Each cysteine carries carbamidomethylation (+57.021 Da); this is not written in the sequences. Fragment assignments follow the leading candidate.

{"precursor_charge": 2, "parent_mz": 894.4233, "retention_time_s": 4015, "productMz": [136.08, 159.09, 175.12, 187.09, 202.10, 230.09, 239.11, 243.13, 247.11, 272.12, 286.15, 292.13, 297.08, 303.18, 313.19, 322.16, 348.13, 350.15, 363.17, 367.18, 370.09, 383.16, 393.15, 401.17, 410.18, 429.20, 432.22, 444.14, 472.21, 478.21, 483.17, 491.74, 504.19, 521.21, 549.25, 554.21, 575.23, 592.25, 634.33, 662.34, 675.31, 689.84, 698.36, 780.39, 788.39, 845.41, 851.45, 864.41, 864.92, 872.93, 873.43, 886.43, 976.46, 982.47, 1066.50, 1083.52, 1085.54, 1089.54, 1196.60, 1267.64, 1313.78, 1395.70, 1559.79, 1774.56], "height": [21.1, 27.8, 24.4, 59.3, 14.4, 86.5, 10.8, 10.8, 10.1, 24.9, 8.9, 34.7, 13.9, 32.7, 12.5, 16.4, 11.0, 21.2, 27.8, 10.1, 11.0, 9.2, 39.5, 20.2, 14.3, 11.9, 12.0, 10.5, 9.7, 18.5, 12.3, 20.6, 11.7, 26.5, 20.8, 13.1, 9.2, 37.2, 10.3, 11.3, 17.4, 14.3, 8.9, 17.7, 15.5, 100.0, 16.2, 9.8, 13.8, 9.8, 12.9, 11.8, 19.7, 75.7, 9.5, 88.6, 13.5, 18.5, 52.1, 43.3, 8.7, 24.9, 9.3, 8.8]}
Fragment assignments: 136.08 imm Y | 159.09 imm W | 175.12 y1 | 202.10 a1 | 230.09 b1 | 239.11 int(TH) | 286.15 y2-NH3 | 292.13 int(YQ) | 303.18 y2 | 313.19 int(QAL) | 363.17 int(YQA) | 393.15 b2 | 432.22 y3 | 491.74 y8++ | 504.19 b3-NH3 | 521.21 b3 | 575.23 b4-NH3 | 592.25 b4 | 634.33 y11++ | 675.31 y5 | 689.84 y12-NH3++ | 698.36 y12++ | 788.39 y6 | 845.41 y7 | 982.47 y8 | 1066.50 y9-NH3 | 1083.52 y9 | 1196.60 y10 | 1267.64 y11 | 1395.70 y12
Peptide call: [+43.0058]-WYQALTHGLNEEQR
Confidence: 99%
Calculated monoisotopic mass: 1786.8387 Da | Mass error: -3.7 ppm | Share of listed intensity explained: 64% | Cleavages seen: 12 of 13 | Taxon: Homo sapiens | Precursor neutral mass: 1786.832 Da | Order not fixed by the main ion series: N10-E11

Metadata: The biological source of the sample is Homo sapiens. Conditions of this sample: clinical group: histologically normal; time: adult; material: monocytes; extract: basic reversed-phase peptide fractionation; method: basic reversed-phase fractionation, LTQ Orbitrap Elite; fraction: 20. Fragmentation was carried out by HCD.